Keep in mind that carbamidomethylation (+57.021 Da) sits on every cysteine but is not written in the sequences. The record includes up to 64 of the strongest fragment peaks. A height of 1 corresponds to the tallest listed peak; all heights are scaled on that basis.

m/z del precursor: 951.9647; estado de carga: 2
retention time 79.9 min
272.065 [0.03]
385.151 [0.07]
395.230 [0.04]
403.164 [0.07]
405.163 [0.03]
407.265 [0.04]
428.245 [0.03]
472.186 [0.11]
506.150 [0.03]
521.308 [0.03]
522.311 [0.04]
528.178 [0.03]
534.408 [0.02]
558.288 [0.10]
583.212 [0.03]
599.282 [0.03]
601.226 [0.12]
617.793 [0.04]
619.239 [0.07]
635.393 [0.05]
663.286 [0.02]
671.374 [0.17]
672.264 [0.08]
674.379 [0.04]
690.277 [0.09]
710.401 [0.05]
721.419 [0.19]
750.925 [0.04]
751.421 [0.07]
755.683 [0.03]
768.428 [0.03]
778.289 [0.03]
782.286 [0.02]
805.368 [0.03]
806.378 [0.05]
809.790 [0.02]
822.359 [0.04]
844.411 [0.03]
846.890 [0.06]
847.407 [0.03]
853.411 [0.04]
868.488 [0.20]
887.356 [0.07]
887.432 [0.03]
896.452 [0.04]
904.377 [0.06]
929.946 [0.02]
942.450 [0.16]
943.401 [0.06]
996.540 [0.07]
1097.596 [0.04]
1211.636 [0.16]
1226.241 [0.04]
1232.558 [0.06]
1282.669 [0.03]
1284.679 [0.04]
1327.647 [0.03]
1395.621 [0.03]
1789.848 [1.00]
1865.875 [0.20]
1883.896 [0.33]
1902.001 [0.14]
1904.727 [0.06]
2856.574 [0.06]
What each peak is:
y3	407.27
y4	521.31
y6	721.42
y7	868.49
y8	996.54
y9	1097.60
y10	1211.64
y11	1282.67
Peptide: M[Oxidation]DSLSAANTQFSLNLFK
Match confidence: 99%
Modified residues: oxidation on M1
Chemical formula: C83H131N21O28S
Precursor mass error: -2.3 ppm
Intensity explained: 15%
Backbone bonds with an ion: 8 of 16
Neutral mass: 1901.915 Da

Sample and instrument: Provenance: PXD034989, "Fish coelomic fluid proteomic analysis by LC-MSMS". Digestion: trypsin. The spectra were recorded on timsTOF Pro.